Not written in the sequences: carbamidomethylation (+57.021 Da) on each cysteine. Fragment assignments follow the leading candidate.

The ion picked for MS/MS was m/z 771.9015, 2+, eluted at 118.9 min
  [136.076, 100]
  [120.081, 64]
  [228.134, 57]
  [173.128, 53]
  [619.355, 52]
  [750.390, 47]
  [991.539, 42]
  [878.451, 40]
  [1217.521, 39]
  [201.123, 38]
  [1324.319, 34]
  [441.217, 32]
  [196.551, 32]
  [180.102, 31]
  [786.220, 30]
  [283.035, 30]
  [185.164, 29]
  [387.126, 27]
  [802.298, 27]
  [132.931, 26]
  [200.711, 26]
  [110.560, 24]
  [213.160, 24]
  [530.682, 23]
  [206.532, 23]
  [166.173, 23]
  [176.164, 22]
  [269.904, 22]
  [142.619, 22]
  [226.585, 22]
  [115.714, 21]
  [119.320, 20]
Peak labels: 136.076 is Y immonium, 173.128 is a2, 201.123 is b2, 619.355 is y5, 750.390 is y6, 878.451 is y7, 991.539 is y8
Rank 1: SLYSTLQMPALYR, strong
Theoretical neutral mass: 1541.7912 Da | Intensity explained: 34% | From protein: Farnesyl pyrophosphate synthase (FDPS, A0A671WL43) | Position in protein: 332-344 | Precursor neutral mass: 1541.788 Da | Order taken from the database: S1-L2, Y3-T5, P9-R13

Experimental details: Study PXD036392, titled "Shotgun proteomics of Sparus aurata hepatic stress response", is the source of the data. The sample derives from Sparus aurata. Cleavage enzyme: trypsin. Mass spectrometer used: Q Exactive.